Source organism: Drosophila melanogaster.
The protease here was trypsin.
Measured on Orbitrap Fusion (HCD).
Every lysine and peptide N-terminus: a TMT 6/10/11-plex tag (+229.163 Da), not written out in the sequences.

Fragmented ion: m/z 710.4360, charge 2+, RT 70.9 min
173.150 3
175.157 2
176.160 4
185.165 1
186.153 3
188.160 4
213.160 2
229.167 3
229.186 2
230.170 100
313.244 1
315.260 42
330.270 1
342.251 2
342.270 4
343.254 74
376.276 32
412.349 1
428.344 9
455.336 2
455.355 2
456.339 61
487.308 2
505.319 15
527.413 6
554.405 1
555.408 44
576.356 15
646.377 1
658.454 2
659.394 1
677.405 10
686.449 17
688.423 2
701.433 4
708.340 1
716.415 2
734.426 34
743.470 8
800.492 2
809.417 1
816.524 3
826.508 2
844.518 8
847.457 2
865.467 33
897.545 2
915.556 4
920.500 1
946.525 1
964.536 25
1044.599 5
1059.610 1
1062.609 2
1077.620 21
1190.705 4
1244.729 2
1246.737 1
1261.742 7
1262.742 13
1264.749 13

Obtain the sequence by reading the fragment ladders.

With a charge of 2+, the precursor at m/z 710.4360 amounts to 1418.857 Da as a neutral molecule.

y ions read from the C-terminal end; the starting point is water plus a proton (19.018):
y1 376.276: +357.258 = K(+229.16)
y2 505.319: +129.043 = E
y3 576.356: +71.037 = A
y4 677.405: +101.049 = T
y5 734.426: +57.021 = G
y6 865.467: +131.041 = M
y7 964.536: +99.069 = V
y8 1077.620: +113.084 = L/I
Last y ion to whole peptide (MH+): 342.24 = L/I with the terminal +229.16

Series: b; read from: N-terminus; start: a proton (1.007):
b1 343.254: +342.247 = L/I with the terminal +229.16
b2 456.339: +113.085 = L/I
b3 555.408: +99.069 = V
b4 686.449: +131.041 = M
b5 743.470: +57.021 = G
b6 844.518: +101.048 = T
b7 915.556: +71.038 = A
b8 1044.599: +129.043 = E
Whole peptide (MH+, less water) minus the last b ion: 357.26 = K(+229.16)

The matched sequence, IIVMGTAEK, has a theoretical mass of 1418.857 Da. Telling L from I takes more than these masses.

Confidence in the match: 99%
Fragment matches: y1 = 376.28 | y2 = 505.32 | y3 = 576.36 | y4 = 677.41 | y5 = 734.43 | y6 = 865.47 | y7 = 964.54 | y8 = 1077.62 | b1 = 343.25 | b2 = 456.34 | b3 = 555.41 | b4 = 686.45 | b5 = 743.47 | b6 = 844.52 | b7 = 915.56 | b8 = 1044.60 | y2-H2O = 487.31 | y4-H2O = 659.39 | y5-H2O = 716.42 | y6-H2O = 847.46 | y7-H2O = 946.53 | y8-H2O = 1059.61 | b6-H2O = 826.51 | b7-H2O = 897.55 | a1 = 315.26 | a2 = 428.34 | a3 = 527.41 | a4 = 658.45 | a6 = 816.52 | precursor-H2O^2+ = 701.43 | int IV-CO = 185.17 | int IV = 213.16 | intact tag = 230.17